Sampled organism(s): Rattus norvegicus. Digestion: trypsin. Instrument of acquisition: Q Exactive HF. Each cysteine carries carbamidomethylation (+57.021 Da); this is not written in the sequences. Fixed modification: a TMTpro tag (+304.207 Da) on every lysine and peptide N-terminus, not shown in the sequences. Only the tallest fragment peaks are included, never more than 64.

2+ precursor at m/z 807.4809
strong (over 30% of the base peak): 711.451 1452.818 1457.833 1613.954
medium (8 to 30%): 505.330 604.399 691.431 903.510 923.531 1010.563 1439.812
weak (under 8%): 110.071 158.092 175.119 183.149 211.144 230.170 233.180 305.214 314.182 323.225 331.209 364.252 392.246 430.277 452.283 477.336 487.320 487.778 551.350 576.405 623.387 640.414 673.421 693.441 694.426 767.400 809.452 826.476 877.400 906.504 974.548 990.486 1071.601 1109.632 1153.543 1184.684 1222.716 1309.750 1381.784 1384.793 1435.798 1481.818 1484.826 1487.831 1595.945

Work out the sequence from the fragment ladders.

Precursor at m/z 807.4809 and 2+, hence neutral mass 1612.947 Da.

For the y series, read from the C-terminus and start from water plus a proton (19.018):
y1 175.119: +156.101 = R
y? 331.209: +156.090 = a gap (could be R, or G + V, in either order)
y? 430.277: +99.068 = V
y? 640.414: +210.137 = a gap (could be L/I + P, in either order)
y? 711.451: +71.037 = A
y? 826.476: +115.025 = D
y? 923.531: +97.055 = P
y? 1010.563: +87.032 = S
y? 1109.632: +99.069 = V
y? 1222.716: +113.084 = L/I
Going from the last y ion to the whole peptide (MH+): 391.24 = S with the terminal +304.21

b series read N-terminus first; origin at a proton (1.007):
b1 392.246: +391.239 = S with the terminal +304.21
b2 505.330: +113.084 = L/I
b3 604.399: +99.069 = V
b4 691.431: +87.032 = S
b6 903.510: +212.079 = a gap (could be D + P, in either order)
b7 974.548: +71.038 = A
b8 1071.601: +97.053 = P
b9 1184.684: +113.083 = L/I

Combined: SLVSPDAPLV<156.090>R. These steps give only the mass of each gap. Any L could be I.

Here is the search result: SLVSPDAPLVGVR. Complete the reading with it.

GV weighs 156.090, for the gap of 156.090.
Its calculated mass is 1612.947 Da, and the precursor gives 1612.947.

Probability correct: 0.99
Fragment ions: 175.12 = y1; 331.21 = y3; 430.28 = y4; 640.41 = y6; 711.45 = y7; 826.48 = y8; 923.53 = y9; 1010.56 = y10; 1109.63 = y11; 1222.72 = y12; 392.25 = b1; 505.33 = b2; 604.40 = b3; 691.43 = b4; 903.51 = b6; 974.55 = b7; 1071.60 = b8; 1184.68 = b9; 158.09 = y1-NH3; 314.18 = y3-NH3; 623.39 = y6-NH3; 694.43 = y7-NH3; 809.45 = y8-NH3; 906.50 = y9-NH3; 487.32 = b2-H2O; 673.42 = b4-H2O; 364.25 = a1; 477.34 = a2; 576.41 = a3; 1613.95 = precursor; 305.21 = tag ion